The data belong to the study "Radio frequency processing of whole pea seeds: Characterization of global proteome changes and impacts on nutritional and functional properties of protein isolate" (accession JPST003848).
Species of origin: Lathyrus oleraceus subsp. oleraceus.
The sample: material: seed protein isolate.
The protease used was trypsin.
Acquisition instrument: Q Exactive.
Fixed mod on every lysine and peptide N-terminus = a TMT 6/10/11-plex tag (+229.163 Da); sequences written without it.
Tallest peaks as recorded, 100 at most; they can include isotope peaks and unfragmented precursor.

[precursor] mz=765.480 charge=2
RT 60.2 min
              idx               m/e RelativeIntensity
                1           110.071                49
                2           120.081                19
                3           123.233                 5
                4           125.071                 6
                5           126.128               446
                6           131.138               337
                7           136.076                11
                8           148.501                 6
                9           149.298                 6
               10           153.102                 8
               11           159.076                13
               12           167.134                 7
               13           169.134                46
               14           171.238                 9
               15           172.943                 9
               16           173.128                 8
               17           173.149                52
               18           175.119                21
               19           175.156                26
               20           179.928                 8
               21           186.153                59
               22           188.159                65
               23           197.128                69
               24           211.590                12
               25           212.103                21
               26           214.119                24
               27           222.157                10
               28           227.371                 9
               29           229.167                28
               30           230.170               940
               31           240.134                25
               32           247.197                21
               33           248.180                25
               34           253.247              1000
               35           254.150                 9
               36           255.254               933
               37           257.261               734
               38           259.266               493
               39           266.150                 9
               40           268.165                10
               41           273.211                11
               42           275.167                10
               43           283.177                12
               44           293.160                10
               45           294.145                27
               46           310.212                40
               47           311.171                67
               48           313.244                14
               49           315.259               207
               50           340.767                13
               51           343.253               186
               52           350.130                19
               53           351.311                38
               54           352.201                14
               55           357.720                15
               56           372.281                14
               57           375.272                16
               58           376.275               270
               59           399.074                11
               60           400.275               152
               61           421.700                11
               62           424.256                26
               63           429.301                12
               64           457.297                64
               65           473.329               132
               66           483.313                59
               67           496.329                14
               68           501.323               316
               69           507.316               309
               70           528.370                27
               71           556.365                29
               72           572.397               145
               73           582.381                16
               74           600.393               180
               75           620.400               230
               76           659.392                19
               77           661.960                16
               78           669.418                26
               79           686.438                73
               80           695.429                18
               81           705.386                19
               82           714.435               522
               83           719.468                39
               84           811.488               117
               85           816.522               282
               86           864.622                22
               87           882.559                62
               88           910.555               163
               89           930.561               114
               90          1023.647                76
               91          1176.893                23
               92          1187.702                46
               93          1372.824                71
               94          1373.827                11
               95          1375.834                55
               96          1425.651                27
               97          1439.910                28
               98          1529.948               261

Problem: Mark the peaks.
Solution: 376.275: y1, 507.316: y2, 620.400: y3, 719.468: y4, 816.522: y5, 930.561: y6, 1187.702: y9, 343.253: b1, 400.275: b2, 501.323: b3, 600.393: b4, 714.435: b5, 811.488: b6, 910.555: b7, 1023.647: b8, 483.313: b3-18, 582.381: b4-18, 315.259: a1, 372.281: a2, 473.329: a3, 572.397: a4, 686.438: a5, 882.559: a7, 1529.948: prec, 310.212: int. PVI, 311.171: int. VNP, 424.256: int. NPVI, 230.170: tag ion, 126.128: tag reporter, 131.138: tag reporter

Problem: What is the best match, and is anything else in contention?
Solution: IGTVNPVIMK, probability 99%

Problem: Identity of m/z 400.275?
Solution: The ion observed at m/z 400.275 is b2. It represents the first 2 residues (IG), charge 1+.

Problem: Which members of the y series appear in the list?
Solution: y1, y2, y3, y4, y5, y6 and y9.

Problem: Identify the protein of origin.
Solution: GRAM domain-containing protein (KIW84_033158, A0A9D5B3C0, Pisum sativum), residues 220 to 229.